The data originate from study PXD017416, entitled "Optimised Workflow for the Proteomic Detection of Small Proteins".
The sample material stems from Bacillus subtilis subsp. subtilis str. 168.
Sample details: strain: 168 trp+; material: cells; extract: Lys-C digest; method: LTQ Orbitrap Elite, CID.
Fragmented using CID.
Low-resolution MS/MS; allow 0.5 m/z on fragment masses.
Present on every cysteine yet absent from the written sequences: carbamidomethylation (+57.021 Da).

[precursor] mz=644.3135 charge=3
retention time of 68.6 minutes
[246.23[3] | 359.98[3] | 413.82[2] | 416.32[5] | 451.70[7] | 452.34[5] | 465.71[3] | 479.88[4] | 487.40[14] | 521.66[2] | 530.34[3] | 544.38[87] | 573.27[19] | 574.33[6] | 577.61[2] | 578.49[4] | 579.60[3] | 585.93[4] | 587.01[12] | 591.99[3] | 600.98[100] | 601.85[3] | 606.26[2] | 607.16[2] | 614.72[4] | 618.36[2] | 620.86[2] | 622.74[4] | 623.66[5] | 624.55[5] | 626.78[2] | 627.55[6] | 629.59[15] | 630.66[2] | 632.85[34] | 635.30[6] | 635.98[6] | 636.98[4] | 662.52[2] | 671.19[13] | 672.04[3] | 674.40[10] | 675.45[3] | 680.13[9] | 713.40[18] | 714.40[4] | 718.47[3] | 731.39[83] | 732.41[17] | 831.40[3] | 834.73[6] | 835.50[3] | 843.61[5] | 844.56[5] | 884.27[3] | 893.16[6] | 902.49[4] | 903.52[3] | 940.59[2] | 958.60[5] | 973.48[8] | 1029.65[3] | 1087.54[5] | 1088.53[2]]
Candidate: (+43.01)-DGHHVELAANIGTPDDVK (60%)
Interpreted peaks: 246.23 [y2 +VK] | 573.27 [y5 +PDD] | 674.40 [y6 +T] | 731.39 [y7 +G] | 844.56 [y8 +I] | 958.60 [y9 +N] | 1029.65 [y10 +A] | 718.47 [b6] | 831.40 [b7 +L] | 902.49 [b8 +A] | 973.48 [b9 +A] | 487.40 [b9^2+] | 1087.54 [b10 +N] | 544.38 [b10^2+] | 600.98 [b11^2+ +I] | 629.59 [b12^2+ +G] | 680.13 [b13^2+ +T] | 843.61 [b16^2+ +PDD] | 713.40 [y7-H2O] | 574.33 [y5 13C] | 675.45 [y6 13C] | 732.41 [y7 13C] | 903.52 [b8 13C] | 1088.53 [b10 13C]